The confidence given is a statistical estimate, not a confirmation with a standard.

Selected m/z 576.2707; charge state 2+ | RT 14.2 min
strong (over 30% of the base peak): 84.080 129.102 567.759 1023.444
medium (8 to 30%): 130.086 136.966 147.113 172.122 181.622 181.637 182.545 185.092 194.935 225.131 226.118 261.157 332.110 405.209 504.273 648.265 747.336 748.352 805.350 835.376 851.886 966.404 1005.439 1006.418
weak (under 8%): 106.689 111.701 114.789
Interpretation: KGMSEDVSGNK
P(correct): 0.99
Runners-up: none
PTMs: none
Chemical formula: C45H78N14O19S
Monoisotopic mass: 1150.5288 Da
Bonds covered: 8 of 10
Neutral mass: 1150.527 Da
Assigned peaks: 129.102 = y1-H2O, 1023.444 = y10, 567.759 = p-NH3^2+, 84.080 = imm(K-NH3), 835.376 = y8, 747.336 = b7, 405.209 = y4, 966.404 = y9, 504.273 = y5, 648.265 = b6, 147.113 = y1, 1005.439 = b10, 748.352 = y7, 130.086 = y1-NH3, 261.157 = y2, 1006.418 = y10-NH3, 332.110 = internal SED

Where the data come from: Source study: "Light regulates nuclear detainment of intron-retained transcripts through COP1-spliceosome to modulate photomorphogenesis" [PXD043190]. The sample was obtained from Arabidopsis thaliana. Sample details: genotype: DCS3 overexpression (HA tag); treatment: immunoprecipitation bait DCS3 (HA tag). Proteolysis was carried out with trypsin. The fragmentation method was HCD, and the measurements were made on Orbitrap Fusion.